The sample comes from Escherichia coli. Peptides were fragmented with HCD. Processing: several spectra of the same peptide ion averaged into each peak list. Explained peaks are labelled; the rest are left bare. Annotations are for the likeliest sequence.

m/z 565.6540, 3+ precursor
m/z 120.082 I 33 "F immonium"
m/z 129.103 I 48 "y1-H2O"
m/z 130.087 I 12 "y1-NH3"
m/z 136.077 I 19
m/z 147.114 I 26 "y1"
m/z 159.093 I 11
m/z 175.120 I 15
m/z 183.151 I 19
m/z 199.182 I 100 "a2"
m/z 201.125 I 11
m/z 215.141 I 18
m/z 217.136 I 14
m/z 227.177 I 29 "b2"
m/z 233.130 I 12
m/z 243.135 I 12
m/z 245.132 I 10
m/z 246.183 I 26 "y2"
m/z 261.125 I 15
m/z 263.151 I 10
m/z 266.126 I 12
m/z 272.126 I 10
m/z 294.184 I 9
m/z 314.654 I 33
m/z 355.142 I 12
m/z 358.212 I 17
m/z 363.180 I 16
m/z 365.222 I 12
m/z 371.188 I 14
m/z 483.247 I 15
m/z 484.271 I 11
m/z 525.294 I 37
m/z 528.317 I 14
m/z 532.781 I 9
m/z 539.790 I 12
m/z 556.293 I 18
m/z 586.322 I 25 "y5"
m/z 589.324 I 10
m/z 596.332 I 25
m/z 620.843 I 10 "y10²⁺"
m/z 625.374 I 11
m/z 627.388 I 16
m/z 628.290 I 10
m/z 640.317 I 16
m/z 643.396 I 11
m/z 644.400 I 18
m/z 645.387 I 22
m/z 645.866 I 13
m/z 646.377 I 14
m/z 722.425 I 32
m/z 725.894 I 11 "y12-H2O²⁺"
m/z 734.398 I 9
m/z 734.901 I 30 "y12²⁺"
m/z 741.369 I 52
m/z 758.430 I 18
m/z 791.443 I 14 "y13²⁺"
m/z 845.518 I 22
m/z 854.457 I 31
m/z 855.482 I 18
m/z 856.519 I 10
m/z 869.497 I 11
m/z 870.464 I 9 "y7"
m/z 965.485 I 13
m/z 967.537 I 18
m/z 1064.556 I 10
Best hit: LLEVIKEHFPQDVK [high]
Modified residues: none; Formula: C79H127N19O22; Calculated mass: 1693.9403 Da; Intensity explained: 31%; Cleavages seen: 7 of 13; Order not fixed by the main ion series: E3-V4, I5-E7, H8-F9, P10-D12